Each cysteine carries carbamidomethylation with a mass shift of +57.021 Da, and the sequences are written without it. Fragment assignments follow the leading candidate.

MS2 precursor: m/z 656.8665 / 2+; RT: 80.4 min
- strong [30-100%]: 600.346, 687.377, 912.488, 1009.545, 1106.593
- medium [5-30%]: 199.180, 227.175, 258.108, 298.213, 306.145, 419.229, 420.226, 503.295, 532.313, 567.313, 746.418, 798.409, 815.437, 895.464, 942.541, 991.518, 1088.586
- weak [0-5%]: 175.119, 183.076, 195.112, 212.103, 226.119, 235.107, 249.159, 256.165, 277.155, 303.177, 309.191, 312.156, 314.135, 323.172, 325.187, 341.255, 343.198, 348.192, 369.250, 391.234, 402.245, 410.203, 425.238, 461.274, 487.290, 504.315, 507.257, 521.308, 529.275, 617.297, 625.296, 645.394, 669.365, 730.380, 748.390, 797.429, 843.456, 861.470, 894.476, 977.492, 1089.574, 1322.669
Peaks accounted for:
942.54	y9
746.42	y7
258.11	b3
567.31	b6
325.19	y6++
183.08	b2-H2O
521.31	y5
Best candidate: EAGIPVPQFGVAK
Estimated confidence: 0.90
Next best: -
Mods: none | Molecular formula: C61H97N15O17 | Precursor mass error: -0.2 ppm | Intensity explained: 11% | Cleavages seen: 5 of 12 | Protein: Succinate--CoA ligase [ADP-forming] subunit beta, mitochondrial (g.31321, A0A1B6FWG5) | Location: 54-66 | Neutral mass: 1311.718 Da
Probable second peptide in the scan: LLAAYLSEPPPQSPTVAGR/3 at m/z 656.36, with y1 175.12, b2 227.18, b3 298.21, y3 303.18, b4 369.25, y4 402.25, y5 503.30, b5 532.31, y6 600.35, b6 645.39, y7 687.38, y8 815.44, b8 861.47, y9 912.49, y10 1009.55, y11 1106.59, y13 1322.67

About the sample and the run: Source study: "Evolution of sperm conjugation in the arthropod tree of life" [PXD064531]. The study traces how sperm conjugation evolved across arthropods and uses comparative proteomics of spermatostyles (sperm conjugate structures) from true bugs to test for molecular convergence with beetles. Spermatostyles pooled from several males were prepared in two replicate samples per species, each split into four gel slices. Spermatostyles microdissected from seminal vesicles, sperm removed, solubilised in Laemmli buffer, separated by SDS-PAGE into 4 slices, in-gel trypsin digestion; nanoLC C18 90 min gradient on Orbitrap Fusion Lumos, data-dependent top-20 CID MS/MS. Sample conditions: organism: Cuerna striata; material: spermatostyles (pooled from several males); extract: SDS-PAGE gel slice, in-gel tryptic digest; fraction: gel slice 4. Digestion enzyme: trypsin. Instrument = Orbitrap Fusion Lumos.